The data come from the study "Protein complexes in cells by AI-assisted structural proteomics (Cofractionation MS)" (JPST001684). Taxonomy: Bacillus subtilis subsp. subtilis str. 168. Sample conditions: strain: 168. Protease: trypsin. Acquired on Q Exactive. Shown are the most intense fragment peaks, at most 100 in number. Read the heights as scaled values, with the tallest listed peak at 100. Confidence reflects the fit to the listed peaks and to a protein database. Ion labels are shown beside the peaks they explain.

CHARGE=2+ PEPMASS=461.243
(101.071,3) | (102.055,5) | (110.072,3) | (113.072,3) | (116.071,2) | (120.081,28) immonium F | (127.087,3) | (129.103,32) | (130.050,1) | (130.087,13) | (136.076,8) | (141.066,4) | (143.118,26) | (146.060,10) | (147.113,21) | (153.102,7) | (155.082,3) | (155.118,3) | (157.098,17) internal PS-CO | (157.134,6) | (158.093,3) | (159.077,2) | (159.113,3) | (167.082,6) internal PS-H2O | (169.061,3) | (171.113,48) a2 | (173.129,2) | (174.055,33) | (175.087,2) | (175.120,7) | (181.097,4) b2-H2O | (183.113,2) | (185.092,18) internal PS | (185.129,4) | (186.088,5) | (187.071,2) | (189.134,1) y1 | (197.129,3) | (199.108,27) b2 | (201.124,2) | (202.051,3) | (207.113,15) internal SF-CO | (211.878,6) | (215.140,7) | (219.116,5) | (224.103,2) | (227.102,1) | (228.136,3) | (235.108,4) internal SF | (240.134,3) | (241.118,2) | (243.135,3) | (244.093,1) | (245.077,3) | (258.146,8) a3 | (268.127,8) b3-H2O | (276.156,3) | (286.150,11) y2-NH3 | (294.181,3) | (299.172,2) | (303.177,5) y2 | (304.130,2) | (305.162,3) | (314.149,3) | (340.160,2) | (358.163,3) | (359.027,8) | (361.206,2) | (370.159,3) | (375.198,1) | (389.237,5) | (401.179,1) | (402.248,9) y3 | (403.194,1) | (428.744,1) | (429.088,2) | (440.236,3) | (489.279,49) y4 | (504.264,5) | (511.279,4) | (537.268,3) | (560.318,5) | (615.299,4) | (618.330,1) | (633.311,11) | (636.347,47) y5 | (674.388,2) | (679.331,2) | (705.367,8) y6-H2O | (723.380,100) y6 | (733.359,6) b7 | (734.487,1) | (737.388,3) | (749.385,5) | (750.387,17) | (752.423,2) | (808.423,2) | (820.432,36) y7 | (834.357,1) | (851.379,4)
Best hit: TPSFSVNR[+14.0157] - 45%